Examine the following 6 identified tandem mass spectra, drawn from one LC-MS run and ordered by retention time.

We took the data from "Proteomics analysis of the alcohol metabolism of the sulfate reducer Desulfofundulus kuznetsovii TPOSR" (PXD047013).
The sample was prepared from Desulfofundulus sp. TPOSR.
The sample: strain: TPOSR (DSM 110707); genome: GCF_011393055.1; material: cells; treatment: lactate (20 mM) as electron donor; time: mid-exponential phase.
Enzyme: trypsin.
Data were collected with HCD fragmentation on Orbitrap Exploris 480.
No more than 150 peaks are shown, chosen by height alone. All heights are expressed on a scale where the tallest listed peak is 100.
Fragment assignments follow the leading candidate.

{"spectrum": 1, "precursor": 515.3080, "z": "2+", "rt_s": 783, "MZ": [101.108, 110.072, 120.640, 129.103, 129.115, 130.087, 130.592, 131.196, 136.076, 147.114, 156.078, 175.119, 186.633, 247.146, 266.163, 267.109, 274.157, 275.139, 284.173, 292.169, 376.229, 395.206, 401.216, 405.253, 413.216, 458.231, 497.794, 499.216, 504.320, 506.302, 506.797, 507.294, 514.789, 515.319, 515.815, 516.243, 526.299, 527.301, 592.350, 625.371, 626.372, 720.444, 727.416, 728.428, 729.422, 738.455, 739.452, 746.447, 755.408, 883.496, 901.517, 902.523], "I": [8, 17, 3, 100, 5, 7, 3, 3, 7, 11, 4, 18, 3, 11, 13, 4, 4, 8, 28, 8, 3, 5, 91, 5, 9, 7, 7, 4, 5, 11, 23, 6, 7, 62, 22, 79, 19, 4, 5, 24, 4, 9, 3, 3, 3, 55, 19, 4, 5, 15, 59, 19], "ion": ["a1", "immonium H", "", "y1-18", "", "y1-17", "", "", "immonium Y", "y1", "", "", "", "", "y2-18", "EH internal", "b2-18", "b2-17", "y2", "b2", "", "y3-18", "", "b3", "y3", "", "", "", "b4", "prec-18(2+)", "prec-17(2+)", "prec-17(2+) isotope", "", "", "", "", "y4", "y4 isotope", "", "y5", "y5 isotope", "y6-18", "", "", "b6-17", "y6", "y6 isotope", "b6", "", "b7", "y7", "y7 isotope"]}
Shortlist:
1. KYLVLEHK	strong
Bond coverage: 7 of 7
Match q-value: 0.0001
Protein: Radical SAM family uncharacterized protein (SAMN02745219_01483, A0A1M6FIS1)
Neutral mass: 1028.601 Da
Order not fixed by the main ion series: none

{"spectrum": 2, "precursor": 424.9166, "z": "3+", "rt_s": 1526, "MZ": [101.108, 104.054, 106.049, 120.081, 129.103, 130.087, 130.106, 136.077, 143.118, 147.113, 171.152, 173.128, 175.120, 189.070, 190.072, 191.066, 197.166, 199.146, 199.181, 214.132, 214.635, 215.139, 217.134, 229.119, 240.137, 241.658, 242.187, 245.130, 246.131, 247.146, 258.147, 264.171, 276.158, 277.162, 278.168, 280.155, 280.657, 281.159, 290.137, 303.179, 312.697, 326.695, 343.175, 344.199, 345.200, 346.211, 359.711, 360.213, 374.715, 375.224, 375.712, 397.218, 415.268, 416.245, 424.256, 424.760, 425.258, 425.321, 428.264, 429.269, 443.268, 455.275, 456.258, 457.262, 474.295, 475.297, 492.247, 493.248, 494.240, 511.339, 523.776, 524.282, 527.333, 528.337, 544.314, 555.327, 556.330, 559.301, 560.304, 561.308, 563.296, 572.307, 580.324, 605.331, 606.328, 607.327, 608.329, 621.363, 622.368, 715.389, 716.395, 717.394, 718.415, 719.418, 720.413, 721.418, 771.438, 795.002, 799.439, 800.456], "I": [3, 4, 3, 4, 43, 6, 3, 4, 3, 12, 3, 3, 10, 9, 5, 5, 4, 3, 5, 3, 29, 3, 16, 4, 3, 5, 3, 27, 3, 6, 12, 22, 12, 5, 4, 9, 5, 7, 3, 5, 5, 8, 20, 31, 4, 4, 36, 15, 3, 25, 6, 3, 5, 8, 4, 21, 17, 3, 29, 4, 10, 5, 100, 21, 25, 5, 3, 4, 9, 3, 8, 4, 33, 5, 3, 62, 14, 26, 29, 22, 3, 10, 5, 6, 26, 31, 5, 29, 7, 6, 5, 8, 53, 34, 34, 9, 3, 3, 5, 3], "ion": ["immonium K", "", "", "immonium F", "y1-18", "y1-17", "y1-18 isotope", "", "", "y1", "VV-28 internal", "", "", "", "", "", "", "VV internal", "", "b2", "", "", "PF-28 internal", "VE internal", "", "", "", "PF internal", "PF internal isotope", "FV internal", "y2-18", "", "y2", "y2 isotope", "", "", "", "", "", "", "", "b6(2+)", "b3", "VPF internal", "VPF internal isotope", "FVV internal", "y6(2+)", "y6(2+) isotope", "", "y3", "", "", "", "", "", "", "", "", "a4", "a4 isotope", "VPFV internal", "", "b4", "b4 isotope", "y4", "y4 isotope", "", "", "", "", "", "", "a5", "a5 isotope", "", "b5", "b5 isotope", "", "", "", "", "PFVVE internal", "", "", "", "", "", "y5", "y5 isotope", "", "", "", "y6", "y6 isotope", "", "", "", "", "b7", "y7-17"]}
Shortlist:
1. GREIVPFVVEK	very strong
Bond coverage: 9 of 10
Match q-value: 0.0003
Protein: Nicotinamidase/pyrazinamidase (SAMN02745219_00961, A0A1M6DL03)
Neutral mass: 1271.728 Da
Order not fixed by the main ion series: G1-R2

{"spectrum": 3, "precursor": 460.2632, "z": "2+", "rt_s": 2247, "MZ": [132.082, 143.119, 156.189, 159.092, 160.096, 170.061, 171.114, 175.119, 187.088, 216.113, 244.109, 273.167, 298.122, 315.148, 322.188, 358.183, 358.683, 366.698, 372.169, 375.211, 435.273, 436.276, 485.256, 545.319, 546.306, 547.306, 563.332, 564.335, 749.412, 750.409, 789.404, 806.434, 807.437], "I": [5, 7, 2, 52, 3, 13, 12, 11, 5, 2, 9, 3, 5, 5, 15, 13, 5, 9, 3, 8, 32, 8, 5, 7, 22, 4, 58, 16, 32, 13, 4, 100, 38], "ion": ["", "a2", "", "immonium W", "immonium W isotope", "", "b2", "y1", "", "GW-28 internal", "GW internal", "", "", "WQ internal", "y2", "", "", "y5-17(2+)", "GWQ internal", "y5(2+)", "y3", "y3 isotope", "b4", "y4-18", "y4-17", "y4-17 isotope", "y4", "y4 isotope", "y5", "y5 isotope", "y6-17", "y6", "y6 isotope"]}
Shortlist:
1. LGWQLFR	very strong
Bond coverage: 6 of 6
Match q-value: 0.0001
Protein: Heterodisulfide reductase subunit C (SAMN02745219_00998, A0A1M6DTW5)
Neutral mass: 918.512 Da
Order not fixed by the main ion series: none

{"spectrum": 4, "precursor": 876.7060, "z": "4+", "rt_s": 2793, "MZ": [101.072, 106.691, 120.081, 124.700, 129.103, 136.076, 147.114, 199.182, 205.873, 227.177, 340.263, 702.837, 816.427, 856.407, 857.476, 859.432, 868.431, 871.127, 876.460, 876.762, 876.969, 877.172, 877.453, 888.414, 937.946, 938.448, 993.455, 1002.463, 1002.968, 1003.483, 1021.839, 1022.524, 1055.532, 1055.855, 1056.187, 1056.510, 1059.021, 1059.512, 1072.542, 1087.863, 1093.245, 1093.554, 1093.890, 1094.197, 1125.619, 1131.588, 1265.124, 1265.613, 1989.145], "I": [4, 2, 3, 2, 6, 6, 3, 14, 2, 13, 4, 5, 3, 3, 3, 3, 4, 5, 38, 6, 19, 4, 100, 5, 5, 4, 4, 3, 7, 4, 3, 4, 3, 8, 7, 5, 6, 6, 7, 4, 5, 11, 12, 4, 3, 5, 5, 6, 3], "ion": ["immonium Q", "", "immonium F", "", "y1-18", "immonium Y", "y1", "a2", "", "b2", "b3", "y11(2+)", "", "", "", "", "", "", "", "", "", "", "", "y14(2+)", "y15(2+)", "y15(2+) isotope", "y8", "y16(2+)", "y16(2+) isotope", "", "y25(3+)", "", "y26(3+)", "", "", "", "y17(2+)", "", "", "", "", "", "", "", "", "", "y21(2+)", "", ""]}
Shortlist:
1. LLLTYQDKPMAILEVEEIFTYDKQEM(ox)AQK	strong
Bond coverage: 11 of 28
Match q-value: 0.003
Protein: sulfate adenylyltransferase (SAMN02745219_03055, A0A1M6L4S9)
Neutral mass: 3502.795 Da
Order not fixed by the main ion series: Y5-K8, P9-I12, E16-I18, F19-Y21, D22-Q28

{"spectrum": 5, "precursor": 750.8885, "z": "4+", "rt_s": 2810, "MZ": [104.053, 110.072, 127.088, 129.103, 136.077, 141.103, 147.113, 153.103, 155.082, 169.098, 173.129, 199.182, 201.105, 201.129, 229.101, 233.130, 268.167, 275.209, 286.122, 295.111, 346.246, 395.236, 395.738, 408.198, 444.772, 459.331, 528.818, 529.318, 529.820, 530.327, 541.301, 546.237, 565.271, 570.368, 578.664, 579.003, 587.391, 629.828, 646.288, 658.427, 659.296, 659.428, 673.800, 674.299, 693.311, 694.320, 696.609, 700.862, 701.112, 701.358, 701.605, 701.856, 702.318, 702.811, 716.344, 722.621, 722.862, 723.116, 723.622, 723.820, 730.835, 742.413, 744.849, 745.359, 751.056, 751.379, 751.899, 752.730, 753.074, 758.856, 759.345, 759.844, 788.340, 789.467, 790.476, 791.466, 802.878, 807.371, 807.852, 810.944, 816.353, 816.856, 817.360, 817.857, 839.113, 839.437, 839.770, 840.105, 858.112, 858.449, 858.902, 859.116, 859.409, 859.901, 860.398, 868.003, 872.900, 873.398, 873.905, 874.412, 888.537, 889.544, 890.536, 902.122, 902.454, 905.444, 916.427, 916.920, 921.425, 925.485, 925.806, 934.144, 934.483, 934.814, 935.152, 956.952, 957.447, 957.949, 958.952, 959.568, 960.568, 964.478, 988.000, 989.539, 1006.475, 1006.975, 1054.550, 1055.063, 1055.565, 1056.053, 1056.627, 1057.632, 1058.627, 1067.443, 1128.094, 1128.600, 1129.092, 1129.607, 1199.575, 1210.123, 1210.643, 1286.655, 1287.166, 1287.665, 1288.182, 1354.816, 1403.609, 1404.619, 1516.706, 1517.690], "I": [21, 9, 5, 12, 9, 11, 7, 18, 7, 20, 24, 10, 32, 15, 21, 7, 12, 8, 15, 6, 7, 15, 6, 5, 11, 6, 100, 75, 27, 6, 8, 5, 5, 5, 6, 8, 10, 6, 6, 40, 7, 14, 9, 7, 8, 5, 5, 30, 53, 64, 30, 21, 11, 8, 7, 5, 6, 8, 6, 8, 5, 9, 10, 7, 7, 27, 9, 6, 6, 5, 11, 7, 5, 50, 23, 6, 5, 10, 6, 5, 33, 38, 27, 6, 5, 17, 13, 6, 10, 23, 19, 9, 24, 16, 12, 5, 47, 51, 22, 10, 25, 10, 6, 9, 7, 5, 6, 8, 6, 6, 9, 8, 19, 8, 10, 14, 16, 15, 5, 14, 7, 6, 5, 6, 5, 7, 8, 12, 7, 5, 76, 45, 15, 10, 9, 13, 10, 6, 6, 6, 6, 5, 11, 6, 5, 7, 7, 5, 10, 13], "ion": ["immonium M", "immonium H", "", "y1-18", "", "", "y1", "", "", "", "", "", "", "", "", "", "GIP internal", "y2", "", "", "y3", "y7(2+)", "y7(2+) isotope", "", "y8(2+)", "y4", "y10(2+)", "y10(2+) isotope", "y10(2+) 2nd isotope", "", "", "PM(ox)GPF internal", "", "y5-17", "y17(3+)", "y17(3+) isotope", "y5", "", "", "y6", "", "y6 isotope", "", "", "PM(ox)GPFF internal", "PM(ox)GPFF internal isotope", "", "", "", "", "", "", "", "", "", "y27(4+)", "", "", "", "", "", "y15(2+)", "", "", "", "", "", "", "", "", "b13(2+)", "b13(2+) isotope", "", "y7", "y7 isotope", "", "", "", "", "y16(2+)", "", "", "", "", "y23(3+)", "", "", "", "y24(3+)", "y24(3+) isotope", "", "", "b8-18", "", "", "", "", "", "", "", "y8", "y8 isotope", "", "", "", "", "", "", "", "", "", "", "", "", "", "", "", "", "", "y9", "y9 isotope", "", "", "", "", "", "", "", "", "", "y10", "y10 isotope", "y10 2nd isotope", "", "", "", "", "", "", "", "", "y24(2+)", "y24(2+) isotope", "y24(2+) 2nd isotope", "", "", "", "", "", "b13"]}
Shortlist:
1. LAPM(ox)GPFFM(ox)QDLHEAGGIPAVMAQLAKK	very strong
Bond coverage: 16 of 27
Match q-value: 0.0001
Protein: Dihydroxy-acid dehydratase (ilvD, A0A6N7INU7)
Neutral mass: 2999.525 Da
Order not fixed by the main ion series: A2-M4, P6-D11, E14-I18

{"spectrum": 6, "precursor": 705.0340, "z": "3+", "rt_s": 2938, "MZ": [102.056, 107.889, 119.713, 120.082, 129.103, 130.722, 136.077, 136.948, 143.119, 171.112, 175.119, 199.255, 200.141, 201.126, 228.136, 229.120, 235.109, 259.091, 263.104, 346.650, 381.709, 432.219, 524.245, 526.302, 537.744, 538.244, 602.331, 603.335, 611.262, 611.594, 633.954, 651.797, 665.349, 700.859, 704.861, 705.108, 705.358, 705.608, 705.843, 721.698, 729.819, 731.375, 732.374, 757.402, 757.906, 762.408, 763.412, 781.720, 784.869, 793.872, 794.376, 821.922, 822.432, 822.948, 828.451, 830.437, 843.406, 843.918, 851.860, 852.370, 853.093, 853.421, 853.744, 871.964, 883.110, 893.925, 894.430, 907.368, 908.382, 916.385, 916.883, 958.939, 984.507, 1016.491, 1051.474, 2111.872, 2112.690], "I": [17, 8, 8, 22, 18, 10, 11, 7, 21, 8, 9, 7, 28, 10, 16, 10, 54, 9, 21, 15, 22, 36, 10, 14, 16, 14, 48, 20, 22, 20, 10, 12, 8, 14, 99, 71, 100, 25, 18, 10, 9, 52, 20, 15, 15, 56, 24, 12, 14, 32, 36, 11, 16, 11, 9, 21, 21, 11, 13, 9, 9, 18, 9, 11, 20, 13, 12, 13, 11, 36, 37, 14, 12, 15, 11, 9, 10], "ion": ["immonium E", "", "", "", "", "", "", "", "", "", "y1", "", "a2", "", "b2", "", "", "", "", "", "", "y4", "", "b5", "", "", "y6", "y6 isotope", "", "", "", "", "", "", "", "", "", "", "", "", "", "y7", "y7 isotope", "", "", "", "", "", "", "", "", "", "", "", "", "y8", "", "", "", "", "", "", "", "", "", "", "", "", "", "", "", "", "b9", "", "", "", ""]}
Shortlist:
1. NILNASIEELDAVEGIGEAR	strong
Bond coverage: 8 of 19
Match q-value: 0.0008
Protein: DNA integrity scanning protein DisA (disA, A0A1M6MKQ6)
Neutral mass: 2112.080 Da
Order not fixed by the main ion series: N1-I2, L3-A5, S6-E9, L10-A12, G15-I16, G17-A19